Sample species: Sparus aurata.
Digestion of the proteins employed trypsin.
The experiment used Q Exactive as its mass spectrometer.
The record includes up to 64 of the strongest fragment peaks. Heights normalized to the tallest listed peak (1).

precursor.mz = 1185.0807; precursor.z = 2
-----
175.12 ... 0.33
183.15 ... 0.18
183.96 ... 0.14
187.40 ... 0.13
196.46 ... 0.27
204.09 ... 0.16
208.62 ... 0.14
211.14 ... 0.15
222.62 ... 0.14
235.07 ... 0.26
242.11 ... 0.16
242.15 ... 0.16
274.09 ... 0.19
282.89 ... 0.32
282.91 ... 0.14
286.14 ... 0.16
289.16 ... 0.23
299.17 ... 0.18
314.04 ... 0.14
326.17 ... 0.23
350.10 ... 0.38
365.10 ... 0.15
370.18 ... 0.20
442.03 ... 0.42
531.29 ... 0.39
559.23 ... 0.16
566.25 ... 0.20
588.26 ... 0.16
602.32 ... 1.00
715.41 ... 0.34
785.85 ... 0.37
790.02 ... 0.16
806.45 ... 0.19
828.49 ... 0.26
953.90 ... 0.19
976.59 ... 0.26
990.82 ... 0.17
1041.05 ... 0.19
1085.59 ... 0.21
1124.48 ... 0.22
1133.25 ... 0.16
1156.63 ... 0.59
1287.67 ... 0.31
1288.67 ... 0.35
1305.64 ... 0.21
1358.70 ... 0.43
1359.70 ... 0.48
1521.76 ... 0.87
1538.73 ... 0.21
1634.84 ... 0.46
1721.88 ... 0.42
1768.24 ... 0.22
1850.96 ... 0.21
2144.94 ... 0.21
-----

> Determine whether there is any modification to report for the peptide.
Yes. Modification(s): oxidation on M1.

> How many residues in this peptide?
Number of residues: 21.

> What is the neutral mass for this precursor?
It comes to 2368.147 Da, via (m/z − 1.00728) × 2.

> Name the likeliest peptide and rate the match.
- M(ox)SDLGQSLYAMAEQLIALENR | 99%

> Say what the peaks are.
mz,ion
175.12,y1
235.07,b2
242.15,internal-QL
286.14,internal-DLG
289.16,y2
299.17,internal-LGQ
350.10,b3
531.29,y4
602.32,y5
715.41,y6
828.49,y7
1085.59,y9
1156.63,y10
1287.67,y11
1288.67,y11 isotope
1358.70,y12
1359.70,y12 isotope
1521.76,y13
1634.84,y14
1721.88,y15

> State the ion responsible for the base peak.
The signal at m/z 602.32 corresponds to y5, namely the last 5 residues (ALENR), charge 1+.